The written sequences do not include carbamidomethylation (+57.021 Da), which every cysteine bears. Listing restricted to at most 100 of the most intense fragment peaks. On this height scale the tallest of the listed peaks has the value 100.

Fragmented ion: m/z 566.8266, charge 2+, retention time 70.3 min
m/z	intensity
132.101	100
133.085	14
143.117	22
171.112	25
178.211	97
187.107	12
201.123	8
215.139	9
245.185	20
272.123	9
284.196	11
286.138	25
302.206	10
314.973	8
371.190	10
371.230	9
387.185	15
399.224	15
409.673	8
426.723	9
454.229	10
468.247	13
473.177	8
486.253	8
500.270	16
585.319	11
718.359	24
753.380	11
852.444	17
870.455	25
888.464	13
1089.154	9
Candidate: VSTTLTDLGLL
ID confidence: firm
Precursor mass error: -0.1 ppm; Matched intensity: 48%; Observed mass: 1131.639 Da
Annotated peaks: 132.101: y1+, 187.107: b2+, 245.185: y2+, 284.196: y3-H2O+, 286.138: internal DLG, 302.206: y3+, 371.190: b4-H2O+, 387.185: internal TDLG, 399.224: internal DLGL, 585.319: b6-H2O+, 718.359: b7+, 870.455: b9-H2O+, 888.464: b9+

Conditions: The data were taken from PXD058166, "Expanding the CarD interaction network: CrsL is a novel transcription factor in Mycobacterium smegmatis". This one is from Mycolicibacterium smegmatis. The sample: material: cells; genotype: ApeB-FLAG; treatment: anhydrotetracycline induction; dose: 10 ng/mL anhydrotetracycline; time: stationary phase (24 h); medium: Middlebrook 7H9 with 0.2% glycerol and 0.05% Tween 80; extract: anti-FLAG immunoprecipitation eluate. Cleaved with trypsin. These are HCD spectra acquired on Orbitrap Fusion Lumos.